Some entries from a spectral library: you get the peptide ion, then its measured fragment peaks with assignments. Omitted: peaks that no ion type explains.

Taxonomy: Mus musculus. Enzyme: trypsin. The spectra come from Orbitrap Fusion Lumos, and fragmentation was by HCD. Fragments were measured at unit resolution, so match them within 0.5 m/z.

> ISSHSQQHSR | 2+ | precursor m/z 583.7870
175.10 11 y1
262.16 11 y2
397.19 12 a4
399.21 12 y3
407.17 8 b4-H2O
425.18 11 b4
483.58 31 y8^2
527.31 50 y4
574.72 100 precursor-H2O^2
655.21 7 y5
742.32 41 y6
768.34 8 b7
879.41 6 y7
905.39 8 b8
Conf.: 99%

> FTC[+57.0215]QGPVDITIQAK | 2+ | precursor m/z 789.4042
129.06 40 y1-H2O
147.17 61 y1
200.12 25 y2-H2O
218.16 21 y2
221.10 32 a2
249.12 33 b2
328.17 22 y3-H2O
329.18 36 y3-NH3
346.19 63 y3
391.15 46 b3-H2O
409.15 32 b3
459.23 32 y4
537.10 19 b4
560.23 47 y5
594.06 28 b5
673.37 31 y6
772.25 36 b7-H2O
887.49 24 y8
984.54 84 y9
1041.57 100 y10
1152.57 33 y11-NH3
1169.57 23 y11
Conf.: 99%

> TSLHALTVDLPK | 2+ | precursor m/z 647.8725
129.09 24 y1-H2O
147.10 40 y1
189.04 13 b2
226.11 14 y2-H2O
244.15 68 y2
284.14 14 b3-H2O
357.21 16 y3
439.14 26 b4
497.23 55 y9^2
510.21 34 b5
554.29 14 y5-NH3 or y10^2
638.75 100 precursor-H2O^2
672.28 16 y6
785.42 22 y7
856.48 49 y8
938.35 37 b9
1051.45 17 b10
Conf.: 99%